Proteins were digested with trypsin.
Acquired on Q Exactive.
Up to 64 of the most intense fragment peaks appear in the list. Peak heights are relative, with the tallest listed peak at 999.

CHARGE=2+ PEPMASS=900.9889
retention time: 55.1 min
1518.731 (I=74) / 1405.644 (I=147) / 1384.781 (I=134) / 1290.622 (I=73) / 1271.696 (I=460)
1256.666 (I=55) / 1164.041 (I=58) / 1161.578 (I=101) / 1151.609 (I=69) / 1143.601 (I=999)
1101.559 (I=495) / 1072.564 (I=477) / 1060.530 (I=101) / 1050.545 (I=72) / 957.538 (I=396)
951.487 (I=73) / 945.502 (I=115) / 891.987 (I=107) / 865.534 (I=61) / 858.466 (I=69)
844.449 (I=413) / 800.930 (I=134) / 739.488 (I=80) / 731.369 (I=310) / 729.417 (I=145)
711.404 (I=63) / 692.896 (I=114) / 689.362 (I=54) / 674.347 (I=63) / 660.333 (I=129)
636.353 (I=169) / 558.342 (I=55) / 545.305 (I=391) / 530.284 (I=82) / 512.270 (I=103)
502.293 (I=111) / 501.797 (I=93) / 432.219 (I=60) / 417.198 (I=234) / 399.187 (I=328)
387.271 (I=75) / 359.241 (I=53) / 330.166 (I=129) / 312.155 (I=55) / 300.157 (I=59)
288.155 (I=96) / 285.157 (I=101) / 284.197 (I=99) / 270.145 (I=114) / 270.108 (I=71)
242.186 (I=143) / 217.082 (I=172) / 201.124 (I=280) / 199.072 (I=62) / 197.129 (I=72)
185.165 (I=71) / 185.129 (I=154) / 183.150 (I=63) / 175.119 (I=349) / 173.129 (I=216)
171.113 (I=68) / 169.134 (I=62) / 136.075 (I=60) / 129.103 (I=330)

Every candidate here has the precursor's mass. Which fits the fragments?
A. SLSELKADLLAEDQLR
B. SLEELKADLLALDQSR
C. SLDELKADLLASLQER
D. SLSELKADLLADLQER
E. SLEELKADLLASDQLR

Choice D, SLSELKADLLADLQER. Matching b and y ions: 17 for A, 5 for B, 6 for C, 19 for D and 5 for E.

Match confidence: secure
Labelled peaks:
* 175.119 = y1
* 432.219 = y3
* 545.305 = y4
* 660.333 = y5
* 731.369 = y6
* 1072.564 = y9
* 1143.601 = y10
* 1271.696 = y11
* 636.353 = y11(2+)
* 1384.781 = y12
* 692.896 = y12(2+)
* 800.930 = y14(2+)
* 201.124 = b2
* 288.155 = b3
* 417.198 = b4
* 530.284 = b5
* 729.417 = b7
* 844.449 = b8
* 1256.666 = b12
* 270.145 = b3-H2O
* 399.187 = b4-H2O
* 512.270 = b5-H2O
* 711.404 = b7-H2O
* 173.129 = a2
* 891.987 = prec-H2O(2+)
* 185.129 = int. LA
* 199.072 = int. SE-H2O
* 217.082 = int. SE
* 242.186 = int. LK
* 300.157 = int. ADL
* 312.155 = int. LSE-H2O
* 330.166 = int. LSE